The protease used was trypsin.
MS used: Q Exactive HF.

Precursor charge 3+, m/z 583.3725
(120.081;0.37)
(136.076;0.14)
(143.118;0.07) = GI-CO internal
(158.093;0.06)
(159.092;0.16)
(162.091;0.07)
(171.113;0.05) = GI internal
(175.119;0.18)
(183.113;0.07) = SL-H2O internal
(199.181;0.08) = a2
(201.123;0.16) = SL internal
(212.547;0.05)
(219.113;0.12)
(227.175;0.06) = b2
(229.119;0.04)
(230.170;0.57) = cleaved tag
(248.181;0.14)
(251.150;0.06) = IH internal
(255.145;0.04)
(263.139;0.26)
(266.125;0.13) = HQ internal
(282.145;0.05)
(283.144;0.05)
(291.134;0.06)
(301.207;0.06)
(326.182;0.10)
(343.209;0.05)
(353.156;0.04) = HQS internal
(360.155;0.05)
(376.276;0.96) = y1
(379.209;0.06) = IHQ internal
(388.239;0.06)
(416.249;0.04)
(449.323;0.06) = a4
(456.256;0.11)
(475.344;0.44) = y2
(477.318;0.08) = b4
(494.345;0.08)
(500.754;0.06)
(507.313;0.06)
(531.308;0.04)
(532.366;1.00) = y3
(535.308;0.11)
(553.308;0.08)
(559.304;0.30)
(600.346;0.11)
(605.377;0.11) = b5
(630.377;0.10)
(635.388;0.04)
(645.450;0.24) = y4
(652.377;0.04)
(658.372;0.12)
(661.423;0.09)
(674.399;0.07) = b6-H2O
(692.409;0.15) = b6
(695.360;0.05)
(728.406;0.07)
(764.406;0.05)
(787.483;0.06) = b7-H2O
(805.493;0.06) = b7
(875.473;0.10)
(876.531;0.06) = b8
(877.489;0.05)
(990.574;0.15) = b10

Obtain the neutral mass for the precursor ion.
Mass (neutral) 1747.096 Da, computed as (m/z − 1.00728) × 3.

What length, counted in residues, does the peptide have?
The peptide is 15 residues long.

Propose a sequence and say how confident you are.
LLIHQSLAGGIIGVK[+229.1629] [0.99]

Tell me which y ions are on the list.
y1, y2, y3 and y4.